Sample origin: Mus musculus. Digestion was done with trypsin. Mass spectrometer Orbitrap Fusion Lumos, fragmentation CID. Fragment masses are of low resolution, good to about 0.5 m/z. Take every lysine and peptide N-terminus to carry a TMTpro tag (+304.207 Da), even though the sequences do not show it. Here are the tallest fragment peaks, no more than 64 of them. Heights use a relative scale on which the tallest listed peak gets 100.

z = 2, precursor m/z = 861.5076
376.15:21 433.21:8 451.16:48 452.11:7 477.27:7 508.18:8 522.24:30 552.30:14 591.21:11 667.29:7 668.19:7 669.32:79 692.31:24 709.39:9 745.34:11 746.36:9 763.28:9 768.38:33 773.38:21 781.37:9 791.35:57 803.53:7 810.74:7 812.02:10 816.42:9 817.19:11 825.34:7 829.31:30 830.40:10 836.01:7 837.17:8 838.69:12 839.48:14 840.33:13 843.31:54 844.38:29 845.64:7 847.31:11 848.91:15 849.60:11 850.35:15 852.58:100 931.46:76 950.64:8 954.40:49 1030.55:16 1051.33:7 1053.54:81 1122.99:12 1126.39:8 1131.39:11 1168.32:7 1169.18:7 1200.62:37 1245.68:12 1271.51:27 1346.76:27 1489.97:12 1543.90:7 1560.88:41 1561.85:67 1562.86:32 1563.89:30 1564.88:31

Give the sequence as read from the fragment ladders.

At charge 2+, a precursor m/z of 861.5076 gives a neutral mass of 1721.001 Da.

y series | from C-terminus | start H2O + H+ (19.018):
y1 451.16: +432.14 = K(+304.21)
y2 522.24: +71.08 = A
y3 669.32: +147.08 = F
y4 768.38: +99.06 = V
y5 931.46: +163.08 = Y
y6 1030.55: +99.09 = V
y8 1245.68: +215.13 = a gap (could be N + T, or Q + S, in either order)
y9 1346.76: +101.08 = T
Intact peptide (MH+) less the final y ion: 375.25 = A with the terminal +304.21

Starting from a proton (1.007), the b series reads from the N-terminus:
b1 376.15: +375.14 = A with the terminal +304.21
b2 477.27: +101.12 = T
b3 591.21: +113.94 = N
b4 692.31: +101.10 = T
b5 791.35: +99.04 = V
b6 954.40: +163.05 = Y
b7 1053.54: +99.14 = V
b8 1200.62: +147.08 = F
b9 1271.51: +70.89 = A
Spacing between the final b ion and MH+ minus water: 432.49 = K(+304.21)

Peptide: ATNTVYVFAK | calculated mass: 1721.001 Da.

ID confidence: very strong, 99%
Assigned peaks:
852.58  prec-H2O++
1053.54  b7
669.32  y3
931.46  y5
791.35  b5
954.40  b6
451.16  y1
1200.62  b8
768.38  y4
522.24  y2
1271.51  b9
1346.76  y9
692.31  b4
376.15  b1
773.38  b5-H2O
1030.55  y6
1245.68  y8
591.21  b3
433.21  y1-H2O
452.11  y1 isotope
477.27  b2